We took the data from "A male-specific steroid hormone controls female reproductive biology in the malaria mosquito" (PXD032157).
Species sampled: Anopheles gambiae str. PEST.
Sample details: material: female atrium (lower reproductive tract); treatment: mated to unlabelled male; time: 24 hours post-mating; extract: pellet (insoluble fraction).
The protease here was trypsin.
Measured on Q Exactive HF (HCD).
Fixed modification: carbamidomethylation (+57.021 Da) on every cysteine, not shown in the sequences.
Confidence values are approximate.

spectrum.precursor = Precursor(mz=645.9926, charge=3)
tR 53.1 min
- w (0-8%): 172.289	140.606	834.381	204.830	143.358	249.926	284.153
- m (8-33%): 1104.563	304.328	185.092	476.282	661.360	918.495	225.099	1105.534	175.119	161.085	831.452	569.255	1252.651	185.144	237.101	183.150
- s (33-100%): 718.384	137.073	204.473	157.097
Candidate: SPIYSHFGESIGGQSTIR (prob. 90%)
Theoretical neutral mass: 1934.9486 Da; Precursor mass error: +3.8 ppm; Matched intensity: 51%; Bonds covered: 7 of 17; Order not fixed by the main ion series: S1-P2, I3-F7, G8-E9, S10-I11, G13-Q14, S15-I17
Interpreted peaks: y7 (718.384), a2 (157.097), y11 (1104.563), b2 (185.092), y4 (476.282), y6 (661.360), y9 (918.495), int(SH) (225.099), y1 (175.119)